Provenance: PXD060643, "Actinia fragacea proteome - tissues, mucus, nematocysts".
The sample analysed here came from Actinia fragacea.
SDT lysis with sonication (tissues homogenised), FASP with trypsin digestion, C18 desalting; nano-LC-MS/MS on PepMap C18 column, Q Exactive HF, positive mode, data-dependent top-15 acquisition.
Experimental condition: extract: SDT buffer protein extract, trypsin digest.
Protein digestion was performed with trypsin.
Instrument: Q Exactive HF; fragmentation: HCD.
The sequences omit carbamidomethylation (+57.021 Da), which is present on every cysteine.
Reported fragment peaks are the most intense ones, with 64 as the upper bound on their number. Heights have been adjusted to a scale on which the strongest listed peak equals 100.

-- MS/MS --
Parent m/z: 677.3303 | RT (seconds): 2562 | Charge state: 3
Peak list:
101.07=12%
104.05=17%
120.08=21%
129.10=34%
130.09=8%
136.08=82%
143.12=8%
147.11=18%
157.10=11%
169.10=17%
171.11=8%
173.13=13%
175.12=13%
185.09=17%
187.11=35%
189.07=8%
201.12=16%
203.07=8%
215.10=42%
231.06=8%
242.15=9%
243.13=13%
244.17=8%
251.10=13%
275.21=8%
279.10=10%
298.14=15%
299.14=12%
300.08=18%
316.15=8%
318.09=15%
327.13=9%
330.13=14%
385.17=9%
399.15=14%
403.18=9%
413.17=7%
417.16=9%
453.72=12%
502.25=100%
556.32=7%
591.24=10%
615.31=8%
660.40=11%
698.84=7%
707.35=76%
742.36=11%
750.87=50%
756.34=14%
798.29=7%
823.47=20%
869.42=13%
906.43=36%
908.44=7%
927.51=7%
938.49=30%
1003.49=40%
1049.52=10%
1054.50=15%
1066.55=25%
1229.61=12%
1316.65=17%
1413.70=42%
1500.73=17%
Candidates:
#1 VDDSISPSYQDYANSLKK 99%
Modifications: none; Matched intensity: 66%; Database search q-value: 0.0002; From protein: Uncharacterized protein LOC116295159 (LOC116295159, A0A6P8HTM5); Protein positions: 253-270; Measured neutral mass: 2028.969 Da; Stretches of unproven order: V1-D2, A13-L16
Annotation: 136.08 Y immonium; 707.35 y12 2+; 750.87 y13 2+; 1413.70 y12; 215.10 b2; 187.11 a2; 129.10 y1-H2O; 938.49 y8; 1066.55 y9; 823.47 y7; 147.11 y1; 300.08 DDS-H2O internal; 185.09 SP internal; 1500.73 y13; 1316.65 y11; 201.12 SI internal; 318.09 DDS internal; 298.14 DSI-H2O internal; 399.15 b4-H2O; 330.13 b3; 251.10 SY internal; 173.13 SI-CO internal; 1229.61 y10; 101.07 Q immonium; 660.40 y6; 742.36 y13-NH3 2+; 157.10 SP-CO internal; 1049.52 y9-NH3; 279.10 DY internal; 591.24 PSYQD internal; 417.16 b4; 403.18 DSIS internal; 316.15 DSI internal; 275.21 y2; 203.07 DS internal; 130.09 y1-NH3; 231.06 DD internal; 615.31 y10 2+; 698.84 y12-NH3 2+; 908.44 y16 2+